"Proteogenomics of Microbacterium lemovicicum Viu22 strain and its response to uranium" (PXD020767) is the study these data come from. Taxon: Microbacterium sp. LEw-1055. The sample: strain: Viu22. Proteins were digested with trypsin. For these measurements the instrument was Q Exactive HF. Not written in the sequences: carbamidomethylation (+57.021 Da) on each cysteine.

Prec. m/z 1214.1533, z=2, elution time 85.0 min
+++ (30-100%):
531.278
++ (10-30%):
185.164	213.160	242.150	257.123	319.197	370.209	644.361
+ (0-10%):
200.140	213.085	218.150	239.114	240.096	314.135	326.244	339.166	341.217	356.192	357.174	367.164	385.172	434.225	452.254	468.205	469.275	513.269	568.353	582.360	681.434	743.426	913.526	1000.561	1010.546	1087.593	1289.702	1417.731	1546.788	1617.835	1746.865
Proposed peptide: IVIQQVEAEQTTSSGLVIPDTAK
Match confidence: high
Calculated mass: 2426.2904 Da; Precursor mass error: +0.7 ppm; Matched intensity: 95%; Cleavages seen: 17 of 22; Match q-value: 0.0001; Neutral mass: 2426.292 Da
Matched peaks: y2 at 218.150 | y3 at 319.197 | y4 at 434.225 | y5 at 531.278 | y6 at 644.361 | y7 at 743.426 | y9 at 913.526 | y10 at 1000.561 | y11 at 1087.593 | y13 at 1289.702 | y14 at 1417.731 | y15 at 1546.788 | y16 at 1617.835 | y17 at 1746.865 | b2 at 213.160 | b3 at 326.244 | b5 at 582.360 | b6 at 681.434 | b9 at 1010.546 | y2-H2O at 200.140 | y5-H2O at 513.269 | a2 at 185.164 | int. PD at 213.085 | int. IQ at 242.150 | int. QQ at 257.123 | int. PDT at 314.135 | int. QVE-H2O at 339.166 | int. VIQ at 341.217 | int. QQV at 356.192 | int. QVE at 357.174 | int. IQQ at 370.209 | int. PDTA at 385.172 | int. VIQQ at 469.275